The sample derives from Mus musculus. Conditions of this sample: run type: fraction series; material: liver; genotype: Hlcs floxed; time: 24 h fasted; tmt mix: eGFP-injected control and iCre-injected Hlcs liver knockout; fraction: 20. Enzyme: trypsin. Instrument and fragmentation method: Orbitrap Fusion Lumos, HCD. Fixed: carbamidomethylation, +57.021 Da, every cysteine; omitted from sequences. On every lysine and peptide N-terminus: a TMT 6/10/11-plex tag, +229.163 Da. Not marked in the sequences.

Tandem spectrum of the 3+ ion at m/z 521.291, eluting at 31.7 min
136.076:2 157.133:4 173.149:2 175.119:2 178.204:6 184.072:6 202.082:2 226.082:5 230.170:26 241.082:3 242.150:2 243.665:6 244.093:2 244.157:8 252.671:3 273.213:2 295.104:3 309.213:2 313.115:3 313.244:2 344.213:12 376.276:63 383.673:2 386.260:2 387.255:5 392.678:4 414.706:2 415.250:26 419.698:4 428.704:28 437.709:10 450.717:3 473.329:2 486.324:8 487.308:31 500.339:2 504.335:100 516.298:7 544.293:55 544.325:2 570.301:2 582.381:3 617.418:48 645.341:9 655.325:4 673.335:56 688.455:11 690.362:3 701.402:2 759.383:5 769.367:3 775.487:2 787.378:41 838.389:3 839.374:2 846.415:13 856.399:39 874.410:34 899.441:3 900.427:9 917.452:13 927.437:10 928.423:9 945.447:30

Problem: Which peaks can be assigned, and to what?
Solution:
| m/z | ion |
|---|---|
| 376.28 | y1 +K |
| 504.34 | y2 +Q |
| 252.67 | y2++ |
| 617.42 | y3 +I |
| 309.21 | y3++ |
| 688.46 | y4 +A |
| 775.49 | y5 +S |
| 344.21 | b1 +N |
| 415.25 | b2 +A |
| 544.29 | b3 +E |
| 673.34 | b4 +E |
| 787.38 | b5 +N |
| 874.41 | b6 +S |
| 945.45 | b7 +A |
| 486.32 | y2-H2O |
| 487.31 | y2-NH3 |
| 244.16 | y2-NH3++ |
| 655.33 | b4-H2O |
| 769.37 | b5-H2O |
| 856.40 | b6-H2O |
| 927.44 | b7-H2O |
| 928.42 | b7-NH3 |
| 387.26 | a2 |
| 516.30 | a3 |
| 645.34 | a4 |
| 759.38 | a5 |
| 846.42 | a6 |
| 917.45 | a7 |
| 184.07 | NS-H2O internal |
| 202.08 | NS internal |
| 226.08 | EN-H2O internal |
| 242.15 | IQ internal |
| 244.09 | EN internal |
| 230.17 | tag ion |

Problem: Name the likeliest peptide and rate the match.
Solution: NAEENSAIQK, probability 99%

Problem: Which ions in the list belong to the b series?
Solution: b1, b2, b3, b4, b5, b6 and b7.

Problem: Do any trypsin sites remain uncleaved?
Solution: It has none.

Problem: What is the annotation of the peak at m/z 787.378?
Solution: That's b5 at m/z 787.378, in other words the first 5 residues (NAEEN), charge 1+.

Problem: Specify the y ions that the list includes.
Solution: y1, y2, y3, y4 and y5.